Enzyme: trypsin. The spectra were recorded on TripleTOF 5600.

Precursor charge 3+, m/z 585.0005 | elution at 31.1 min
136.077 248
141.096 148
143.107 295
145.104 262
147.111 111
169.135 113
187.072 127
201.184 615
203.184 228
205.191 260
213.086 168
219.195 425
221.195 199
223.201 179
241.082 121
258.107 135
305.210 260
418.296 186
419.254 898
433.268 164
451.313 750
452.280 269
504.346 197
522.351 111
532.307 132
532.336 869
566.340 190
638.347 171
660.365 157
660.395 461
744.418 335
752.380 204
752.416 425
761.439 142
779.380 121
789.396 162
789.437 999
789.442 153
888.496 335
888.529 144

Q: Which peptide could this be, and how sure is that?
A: [+304.2054]-NLQEVLGEDK[+304.2054] (prob. 0.99)

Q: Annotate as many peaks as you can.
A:
| m/z | ion |
|---|---|
| 305.210 | whole tag |
| 419.254 | b1 |
| 451.313 | y1 |
| 504.346 | a2 |
| 532.336 | b2 |
| 566.340 | y2 |
| 660.395 | b3 |
| 752.416 | y4 |
| 761.439 | a4 |
| 789.442 | b4 |
| 888.496 | b5 |

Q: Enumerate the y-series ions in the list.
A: y1, y2 and y4.

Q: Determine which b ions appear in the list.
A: b1, b2, b3, b4 and b5.